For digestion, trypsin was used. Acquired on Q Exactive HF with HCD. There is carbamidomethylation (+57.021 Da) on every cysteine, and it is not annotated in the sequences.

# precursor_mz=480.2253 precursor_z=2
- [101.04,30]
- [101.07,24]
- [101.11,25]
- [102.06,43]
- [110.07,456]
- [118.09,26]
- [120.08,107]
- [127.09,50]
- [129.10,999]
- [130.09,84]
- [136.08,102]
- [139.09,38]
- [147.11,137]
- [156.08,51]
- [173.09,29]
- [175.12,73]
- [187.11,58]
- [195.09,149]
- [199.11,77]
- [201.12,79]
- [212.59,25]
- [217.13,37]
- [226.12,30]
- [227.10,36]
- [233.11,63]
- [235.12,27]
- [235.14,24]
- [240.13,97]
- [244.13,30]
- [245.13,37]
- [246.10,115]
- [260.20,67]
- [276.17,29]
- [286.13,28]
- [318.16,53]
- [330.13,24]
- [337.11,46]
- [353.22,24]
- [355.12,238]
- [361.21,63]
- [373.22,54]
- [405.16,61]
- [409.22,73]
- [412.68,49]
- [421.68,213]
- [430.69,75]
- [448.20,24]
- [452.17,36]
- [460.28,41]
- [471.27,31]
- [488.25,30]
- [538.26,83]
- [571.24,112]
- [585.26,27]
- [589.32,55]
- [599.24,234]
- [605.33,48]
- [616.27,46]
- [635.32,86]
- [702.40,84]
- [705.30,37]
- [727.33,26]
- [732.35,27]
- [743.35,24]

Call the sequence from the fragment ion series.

The neutral mass is 958.436 Da for the 2+ precursor at m/z 480.2253.

Beginning at water plus a proton (19.018), read the y ions from the C-terminus:
y1 118.09: +99.07 = V
y2 233.11: +115.02 = D
y3 361.21: +128.10 = K
y5 605.33: +244.12 = possibly F + P, or L/I + M (order not shown)
MH+ exceeds the last y ion by 354.11, corresponding to a gap that this step does not resolve

b series, read from the N-terminus, beginning at a proton (1.007):
b2 195.09: +194.08 = possibly G + H (order not shown)
b3 355.12: +160.03 = C(+57.02)
b4 452.17: +97.05 = P
b5 599.24: +147.07 = F
b6 727.33: +128.09 = K
From the final b ion to the full peptide (MH+, water subtracted): 214.10 = possibly D + V (order not shown)

Partial sequence: [194.08]CPFKDV.

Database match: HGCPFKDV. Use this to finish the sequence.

HG weighs 194.080, for the gap of 194.08.
The peptide's calculated mass is 958.433 Da.

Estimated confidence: confident
Annotation: 110.07 (imm H), 355.12 (b3+), 599.24 (b5+), 421.68 (b7++), 195.09 (b2+), 571.24 (a5+), 120.08 (imm F), 233.11 (y2+), 361.21 (y3+), 405.16 (internal CPF), 373.22 (internal PFK), 412.68 (b7-H2O++), 605.33 (y5+), 337.11 (b3-H2O+), 452.17 (b4+), 488.25 (internal PFKD), 727.33 (b6+), 118.09 (y1+), 101.11 (imm K)